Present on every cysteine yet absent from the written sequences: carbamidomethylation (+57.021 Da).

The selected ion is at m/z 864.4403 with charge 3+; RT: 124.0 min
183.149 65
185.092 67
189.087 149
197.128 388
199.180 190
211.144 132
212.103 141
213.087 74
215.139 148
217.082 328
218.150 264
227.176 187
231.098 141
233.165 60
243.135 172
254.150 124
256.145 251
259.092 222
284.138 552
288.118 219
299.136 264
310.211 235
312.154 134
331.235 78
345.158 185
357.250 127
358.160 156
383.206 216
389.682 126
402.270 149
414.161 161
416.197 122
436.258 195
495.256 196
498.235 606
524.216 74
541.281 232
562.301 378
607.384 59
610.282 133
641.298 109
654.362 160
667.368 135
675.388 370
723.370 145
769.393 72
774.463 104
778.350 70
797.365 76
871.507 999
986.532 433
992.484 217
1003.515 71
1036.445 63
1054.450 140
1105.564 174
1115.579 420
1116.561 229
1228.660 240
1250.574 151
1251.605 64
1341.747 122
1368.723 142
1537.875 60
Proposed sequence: EEPWVDPNSPVLLEDPVLCALAK (confidence 0.99)
Elemental formula: C117H183N27O37S
Calculated mass: 2590.2989 Da
Mass error: +0.1 ppm
Bonds covered: 14 of 22
Order taken from the database: P3-V5, D6-S9, P10-V11, A22-K23
Interpreted peaks: 218.150 y2, 231.098 a2, 259.092 b2, 299.136 internal PNS, 310.211 internal PVL, 312.154 internal VDP, 331.235 y3, 345.158 internal LCA, 358.160 internal LED, 383.206 internal PWV, 402.270 y4, 414.161 internal DPNS, 416.197 internal CALA, 436.258 y8++, 495.256 internal PNSPV, 498.235 internal PWVD, 524.216 b4-H2O, 541.281 internal PVLCA, 562.301 y5, 641.298 b5, 654.362 internal PVLCAL, 667.368 internal PVLLED, 675.388 y6, 774.463 y7, 871.507 y8, 986.532 y9, 1036.445 b9-H2O, 1054.450 b9, 1115.579 y10, 1228.660 y11, 1250.574 b11, 1341.747 y12, 1537.875 y14

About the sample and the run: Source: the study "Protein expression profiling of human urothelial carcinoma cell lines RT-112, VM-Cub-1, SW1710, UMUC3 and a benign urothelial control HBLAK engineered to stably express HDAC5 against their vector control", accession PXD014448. Organism of origin: Homo sapiens. Conditions of this sample: strain: RT-112; material: cultured cells; genotype: empty vector control; health: urothelial carcinoma; medium: DMEM GlutaMAX with 10% fetal calf serum. Proteins were proteolysed with trypsin. Instrument and fragmentation method: Q Exactive, HCD.